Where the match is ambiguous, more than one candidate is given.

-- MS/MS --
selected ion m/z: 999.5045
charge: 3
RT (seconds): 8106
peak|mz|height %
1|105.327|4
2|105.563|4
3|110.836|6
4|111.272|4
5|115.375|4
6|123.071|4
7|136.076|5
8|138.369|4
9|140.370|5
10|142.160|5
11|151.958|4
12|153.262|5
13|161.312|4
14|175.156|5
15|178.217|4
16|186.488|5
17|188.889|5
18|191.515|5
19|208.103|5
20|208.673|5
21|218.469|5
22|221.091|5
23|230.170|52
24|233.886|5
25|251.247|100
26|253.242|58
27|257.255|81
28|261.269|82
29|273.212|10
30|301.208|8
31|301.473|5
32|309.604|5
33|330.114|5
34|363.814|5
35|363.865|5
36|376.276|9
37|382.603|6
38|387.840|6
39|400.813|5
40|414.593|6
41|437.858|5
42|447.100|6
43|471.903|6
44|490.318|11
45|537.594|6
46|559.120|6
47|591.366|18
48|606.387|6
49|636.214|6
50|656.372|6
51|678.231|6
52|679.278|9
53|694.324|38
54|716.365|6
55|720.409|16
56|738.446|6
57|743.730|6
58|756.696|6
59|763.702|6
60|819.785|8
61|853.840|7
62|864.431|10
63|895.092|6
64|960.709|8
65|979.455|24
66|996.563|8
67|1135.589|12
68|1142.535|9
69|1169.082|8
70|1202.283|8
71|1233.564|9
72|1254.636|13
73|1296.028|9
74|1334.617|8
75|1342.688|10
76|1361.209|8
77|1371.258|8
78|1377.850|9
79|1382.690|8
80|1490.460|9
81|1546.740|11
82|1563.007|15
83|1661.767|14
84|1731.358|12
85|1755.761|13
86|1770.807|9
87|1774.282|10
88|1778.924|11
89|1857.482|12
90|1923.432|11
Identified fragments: 136.076 is imm. Y; 230.170 is cleaved tag; 273.212 is a1; 301.208 is b1; 376.276 is y1; 490.318 is y2; 591.366 is y3; 694.324 is b4; 720.409 is y4; 864.431 is b6; 979.455 is b7; 996.563 is y6; 1254.636 is y8; 1546.740 is y10
Best candidate: [+229.1629]-AYDDVADK[+229.1629]NYEEELYETNK[+229.1629] (99%)
Mods: a TMT 6/10/11-plex tag on the N-terminus, a TMT 6/10/11-plex tag on K8 and a TMT 6/10/11-plex tag on K19 | Calculated monoisotopic mass: 2995.4907 Da | Precursor mass error: +0.3 ppm | From protein: MAGUK p55 subfamily member 6 (MGAL_10B005294, A0A8B6DCW7) | Position in protein: 110-128 | Species: Mytilus galloprovincialis | Measured neutral mass: 2995.492 Da | Residues whose order the peaks leave open: Y2-D4, V5-A6, K8-N9, Y10-E11, L14-Y15

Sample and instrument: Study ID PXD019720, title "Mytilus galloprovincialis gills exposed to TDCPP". The sample comes from Mytilus galloprovincialis. The sample: run type: fraction series; material: gills; mixed conditions: control, solvent control (acetone) and TDCPP 10 µg/L at 7 and 28 days; extract: high pH reversed-phase peptide fraction; fraction: fraction 2. The peptides result from digestion with trypsin. The experiment used LTQ Orbitrap Elite as its mass spectrometer.